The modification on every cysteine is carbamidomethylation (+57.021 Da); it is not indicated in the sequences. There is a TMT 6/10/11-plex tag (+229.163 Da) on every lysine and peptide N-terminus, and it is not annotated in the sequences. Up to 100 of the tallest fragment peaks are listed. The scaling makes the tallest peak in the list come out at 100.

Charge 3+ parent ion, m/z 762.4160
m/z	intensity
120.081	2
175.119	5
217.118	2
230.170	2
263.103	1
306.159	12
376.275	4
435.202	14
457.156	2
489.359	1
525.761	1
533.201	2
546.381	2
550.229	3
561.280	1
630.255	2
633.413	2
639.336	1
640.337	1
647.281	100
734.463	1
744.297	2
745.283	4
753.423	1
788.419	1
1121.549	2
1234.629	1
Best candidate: LMEGQFDAIVM[Oxidation]ATSGLK
Probability correct: 90%
Formula: C95[13C]8H171N21[15N]2O30S2 | Theoretical neutral mass: 2284.2213 Da | Explained intensity: 11% | Bond coverage: 8 of 16 | Source protein: Porphobilinogen deaminase (hemC, A0A6P1ZGP4) | Residues: 157-173 | Taxon: Oceanidesulfovibrio marinus | Precursor neutral mass: 2284.226 Da | Order not shown by the fragments: L1-Q5, F6-A8, V10-A12
Peak annotations: 120.081 (imm(F)); 230.170 (intact tag); 376.275 (y1); 489.359 (y2); 546.381 (y3); 633.413 (y4); 734.463 (y5); 788.419 (b5); 1121.549 (b8); 1234.629 (b9)

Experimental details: The biological material was derived from Oceanidesulfovibrio marinus. Conditions of this sample: run type: fraction series; strain: CS1; material: cells. The enzyme used for digestion was trypsin. Spectra from Q Exactive Plus, fragmentation method HCD.